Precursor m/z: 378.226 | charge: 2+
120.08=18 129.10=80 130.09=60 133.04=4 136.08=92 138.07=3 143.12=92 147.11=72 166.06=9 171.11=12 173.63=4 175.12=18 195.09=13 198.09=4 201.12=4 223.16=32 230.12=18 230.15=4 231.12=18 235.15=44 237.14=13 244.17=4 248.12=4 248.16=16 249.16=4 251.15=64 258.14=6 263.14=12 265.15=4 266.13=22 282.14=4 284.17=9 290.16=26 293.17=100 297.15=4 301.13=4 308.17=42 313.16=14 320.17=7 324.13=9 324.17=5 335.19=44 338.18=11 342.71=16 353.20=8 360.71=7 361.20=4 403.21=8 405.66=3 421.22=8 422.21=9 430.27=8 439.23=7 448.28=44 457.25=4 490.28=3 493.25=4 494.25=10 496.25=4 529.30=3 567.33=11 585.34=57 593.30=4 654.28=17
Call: AVHLSTK
ID confidence: very strong, 99%
Mods: none
Formula: C33H58N10O10
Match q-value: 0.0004
Protein's organism: Arabidopsis thaliana
Measured neutral mass: 754.437 Da
Peak identities: 129.10 = y1-H2O, 130.09 = y1-NH3, 143.12 = a2, 147.11 = y1, 171.11 = b2, 201.12 = internal LS, 223.16 = internal HL-CO, 230.15 = y2-H2O, 237.14 = internal VH, 248.16 = y2, 251.15 = internal HL, 284.17 = y5-H2O^2, 290.16 = b3-H2O, 293.17 = y5^2, 308.17 = b3, 320.17 = internal HLS-H2O, 335.19 = y3, 338.18 = internal HLS, 342.71 = y6^2, 430.27 = y4-H2O, 439.23 = internal HLST, 448.28 = y4, 490.28 = b5-H2O, 567.33 = y5-H2O, 585.34 = y5

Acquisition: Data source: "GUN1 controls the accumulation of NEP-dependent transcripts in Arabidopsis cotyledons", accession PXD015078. The specimen is from Arabidopsis thaliana. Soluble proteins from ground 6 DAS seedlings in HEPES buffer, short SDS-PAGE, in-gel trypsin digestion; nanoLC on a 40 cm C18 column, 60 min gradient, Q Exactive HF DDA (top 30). Sample conditions: strain: Col-0; genotype: wild type; material: seedlings (cotyledons); treatment: lincomycin; time: 6 days after sowing; extract: soluble protein fraction. Digestion enzyme: trypsin.